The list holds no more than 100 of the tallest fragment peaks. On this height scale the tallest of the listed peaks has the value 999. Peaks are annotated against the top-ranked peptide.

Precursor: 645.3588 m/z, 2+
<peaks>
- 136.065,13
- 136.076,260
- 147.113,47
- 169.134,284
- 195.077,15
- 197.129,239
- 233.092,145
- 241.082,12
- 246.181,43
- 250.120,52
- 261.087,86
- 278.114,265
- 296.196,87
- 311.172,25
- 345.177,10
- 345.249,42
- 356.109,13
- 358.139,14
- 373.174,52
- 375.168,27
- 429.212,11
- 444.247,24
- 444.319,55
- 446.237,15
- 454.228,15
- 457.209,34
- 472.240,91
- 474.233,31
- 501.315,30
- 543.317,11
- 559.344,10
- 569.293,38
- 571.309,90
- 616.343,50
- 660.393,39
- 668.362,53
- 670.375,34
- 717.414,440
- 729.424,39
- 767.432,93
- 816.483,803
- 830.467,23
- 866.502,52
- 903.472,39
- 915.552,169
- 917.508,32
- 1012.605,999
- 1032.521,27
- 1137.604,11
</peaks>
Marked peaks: 136.076: imm Y, 147.113: y1, 169.134: int PV-CO, 197.129: int PV, 246.181: y2, 250.120: a2, 261.087: b2-NH3, 278.114: b2, 296.196: int PVV, 311.172: int NPV, 345.249: y3, 358.139: b3-NH3, 373.174: int VGTD, 375.168: b3, 444.319: y4, 446.237: a4, 457.209: b4-NH3, 474.233: b4, 559.344: y5, 569.293: int PVVGTD, 660.393: y6, 717.414: y7, 816.483: y8, 915.552: y9, 1012.605: y10
Candidate: YNPVVGTDVVVK (0.99)
Modified residues: none | Molecular formula: C59H96N14O18 | Theoretical neutral mass: 1288.7027 Da | Intensity explained: 82% | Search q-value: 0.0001 | Measured neutral mass: 1288.703 Da | Residues whose order the peaks leave open: Y1-N2

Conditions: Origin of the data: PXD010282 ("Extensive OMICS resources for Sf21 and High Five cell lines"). Species listed for the study: Spodoptera frugiperda and Trichoplusia ni. The sample: strain: High Five; material: cells; extract: tryptic peptides, high pH reversed-phase prefractionated; method: MaxQuant Andromeda peak list, HCD FTMS. Peptides were produced with trypsin as the protease. Fragment m/z values are singly charged equivalents where a charge could be assigned, and as recorded otherwise.